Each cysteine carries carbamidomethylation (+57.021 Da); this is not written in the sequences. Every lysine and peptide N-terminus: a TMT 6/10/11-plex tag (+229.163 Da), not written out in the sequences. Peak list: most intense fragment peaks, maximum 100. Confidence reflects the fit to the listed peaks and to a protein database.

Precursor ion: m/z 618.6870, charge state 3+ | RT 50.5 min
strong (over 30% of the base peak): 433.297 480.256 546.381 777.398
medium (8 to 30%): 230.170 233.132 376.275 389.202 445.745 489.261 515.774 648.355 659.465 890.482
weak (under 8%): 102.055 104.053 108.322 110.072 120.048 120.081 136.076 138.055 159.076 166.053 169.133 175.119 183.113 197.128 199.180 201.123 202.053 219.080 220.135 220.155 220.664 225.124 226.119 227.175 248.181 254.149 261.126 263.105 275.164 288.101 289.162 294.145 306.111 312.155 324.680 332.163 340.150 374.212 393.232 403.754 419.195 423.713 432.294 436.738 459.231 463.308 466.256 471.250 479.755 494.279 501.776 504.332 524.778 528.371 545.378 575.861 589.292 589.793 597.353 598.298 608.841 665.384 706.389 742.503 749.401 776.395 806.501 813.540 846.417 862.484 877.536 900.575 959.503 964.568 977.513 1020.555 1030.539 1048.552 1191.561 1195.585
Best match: YSPAEISAM[+15.9949]ILGK, confident
PTMs: oxidation on M9
Calculated mass: 1853.0374 Da
Precursor error: +0.9 ppm
Cleavages seen: 10 of 12
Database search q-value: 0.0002
Protein: Chaperone protein DnaK (dnaK, A0A6P1ZEN0)
Position in protein: 109-121
Stretches of unproven order: S2-A4
Explained peaks:
102.06 → Imm-E
104.05 → Imm-M
136.08 → Imm-Y
159.08 → int. SA
183.11 → int. IS-H2O
199.18 → int. IL-CO
201.12 → int. IS
219.08 → int. AM[+15.9949]
227.18 → int. IL
230.17 → cleaved tag
233.13 → int. M[+15.9949]I-CO
261.13 → int. M[+15.9949]I
288.10 → int. SAM[+15.9949]-H2O
306.11 → int. SAM[+15.9949]
332.16 → int. AM[+15.9949]I
374.21 → int. M[+15.9949]IL
376.28 → y1
393.23 → b1
403.75 → y5^2
419.20 → int. ISAM[+15.9949]
433.30 → y2
528.37 → y3-H2O
546.38 → y3
597.35 → prec-CH4SO^3
648.36 → b4
659.47 → y4
742.50 → y5-CH4SO
749.40 → a5
777.40 → b5
806.50 → y5
813.54 → y6-CH4SO
862.48 → a6
877.54 → y6
890.48 → b6
900.58 → y7-CH4SO
959.50 → b7-H2O
964.57 → y7
977.51 → b7
1020.56 → a8
1030.54 → b8-H2O
1048.55 → b8
1195.59 → b9

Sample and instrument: In terms of species, the sample is from Oceanidesulfovibrio marinus. Experimental condition: run type: fraction series; strain: CS1; material: cells. The peptides come from proteins digested with trypsin. These are HCD spectra acquired on Q Exactive Plus.